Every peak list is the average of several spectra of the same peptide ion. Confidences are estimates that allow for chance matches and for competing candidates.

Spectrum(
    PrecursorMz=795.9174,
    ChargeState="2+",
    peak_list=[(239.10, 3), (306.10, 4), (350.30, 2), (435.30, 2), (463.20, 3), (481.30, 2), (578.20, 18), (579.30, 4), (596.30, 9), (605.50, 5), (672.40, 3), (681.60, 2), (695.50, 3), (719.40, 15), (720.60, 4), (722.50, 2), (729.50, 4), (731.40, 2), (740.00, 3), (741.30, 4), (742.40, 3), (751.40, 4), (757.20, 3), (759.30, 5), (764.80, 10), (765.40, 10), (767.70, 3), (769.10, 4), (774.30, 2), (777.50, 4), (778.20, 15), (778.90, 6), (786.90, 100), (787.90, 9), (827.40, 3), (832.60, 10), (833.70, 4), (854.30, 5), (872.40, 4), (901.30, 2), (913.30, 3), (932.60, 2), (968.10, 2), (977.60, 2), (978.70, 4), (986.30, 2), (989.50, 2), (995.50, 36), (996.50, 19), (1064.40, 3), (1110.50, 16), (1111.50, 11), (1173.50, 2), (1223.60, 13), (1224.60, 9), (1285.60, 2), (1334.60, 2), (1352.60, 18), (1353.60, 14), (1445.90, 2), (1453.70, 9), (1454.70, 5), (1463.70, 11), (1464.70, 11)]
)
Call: HTEIDYINGFLLR
Match probability: 0.99
Chemical formula: C73H111N19O21; Calculated monoisotopic mass: 1589.8202 Da; Matched intensity: 71%; Bonds covered: 8 of 12; Protein: 2-dehydropantoate 2-reductase (panE, P0A9J4); Position in protein: 254-266; Species: Escherichia coli; Order taken from the database: G9-R13
Explained peaks:
| m/z | ion |
|---|---|
| 239.10 | b2 |
| 463.20 | b4-H2O |
| 481.30 | b4 |
| 578.20 | b5-H2O |
| 579.30 | b5-H2O iso1 |
| 596.30 | b5 |
| 719.40 | y6 |
| 720.60 | y6 iso1 |
| 741.30 | b6-H2O |
| 742.40 | b6-H2O iso1 |
| 759.30 | b6 |
| 786.90 | p-H2O++ |
| 832.60 | y7 |
| 833.70 | y7 iso1 |
| 854.30 | b7-H2O |
| 872.40 | b7 |
| 977.60 | y8-H2O |
| 986.30 | b8 |
| 995.50 | y8 |
| 996.50 | y8 iso1 |
| 1110.50 | y9 |
| 1111.50 | y9 iso1 |
| 1173.50 | b10-NH3 |
| 1223.60 | y10 |
| 1224.60 | y10 iso1 |
| 1285.60 | b11-H2O |
| 1334.60 | y11-H2O |
| 1352.60 | y11 |
| 1353.60 | y11 iso1 |
| 1453.70 | y12 |
| 1454.70 | y12 iso1 |

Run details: Derived from Escherichia coli. The data were collected using CID fragmentation. MS2 resolution: low (0.5 m/z tolerance).